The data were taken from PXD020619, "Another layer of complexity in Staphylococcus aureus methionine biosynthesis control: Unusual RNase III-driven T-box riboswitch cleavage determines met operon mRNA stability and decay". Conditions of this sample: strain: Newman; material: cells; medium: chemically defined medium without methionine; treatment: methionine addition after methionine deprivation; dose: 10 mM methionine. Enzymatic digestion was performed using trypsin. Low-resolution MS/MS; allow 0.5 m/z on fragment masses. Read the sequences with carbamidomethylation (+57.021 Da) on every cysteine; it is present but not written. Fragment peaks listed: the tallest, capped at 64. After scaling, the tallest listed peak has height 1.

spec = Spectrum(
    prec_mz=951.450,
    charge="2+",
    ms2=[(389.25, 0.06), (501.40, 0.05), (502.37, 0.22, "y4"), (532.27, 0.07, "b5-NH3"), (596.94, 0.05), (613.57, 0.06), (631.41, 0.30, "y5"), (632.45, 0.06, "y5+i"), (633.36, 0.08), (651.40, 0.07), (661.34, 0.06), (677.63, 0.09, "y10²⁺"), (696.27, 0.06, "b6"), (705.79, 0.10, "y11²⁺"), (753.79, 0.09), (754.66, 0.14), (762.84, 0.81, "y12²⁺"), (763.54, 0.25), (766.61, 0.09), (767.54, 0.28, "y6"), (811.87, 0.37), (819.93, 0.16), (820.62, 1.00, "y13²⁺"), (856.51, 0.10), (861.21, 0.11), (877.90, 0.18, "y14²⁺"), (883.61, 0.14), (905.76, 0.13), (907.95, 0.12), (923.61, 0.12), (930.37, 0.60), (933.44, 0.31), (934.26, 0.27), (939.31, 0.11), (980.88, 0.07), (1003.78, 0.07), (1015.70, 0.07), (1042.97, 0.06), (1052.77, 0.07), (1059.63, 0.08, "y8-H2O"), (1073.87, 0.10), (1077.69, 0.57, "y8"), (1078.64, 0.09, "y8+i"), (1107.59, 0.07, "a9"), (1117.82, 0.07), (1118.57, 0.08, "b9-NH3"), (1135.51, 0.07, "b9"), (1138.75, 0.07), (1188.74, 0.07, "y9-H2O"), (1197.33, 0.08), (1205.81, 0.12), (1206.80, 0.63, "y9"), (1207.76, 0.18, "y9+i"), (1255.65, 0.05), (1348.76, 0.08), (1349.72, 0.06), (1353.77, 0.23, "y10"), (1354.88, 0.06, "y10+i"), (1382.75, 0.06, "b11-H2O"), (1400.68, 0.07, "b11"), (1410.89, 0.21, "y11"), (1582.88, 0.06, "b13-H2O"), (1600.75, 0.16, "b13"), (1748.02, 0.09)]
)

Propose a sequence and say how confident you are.
* FDDNGFEFYK(+8.01)ESLFK(+8.01) (prob. 0.99)

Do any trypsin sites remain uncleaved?
The peptide contains none.

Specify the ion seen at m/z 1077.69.
m/z 1077.69 = y8; the last 8 residues (FYKESLFK), charge 1+.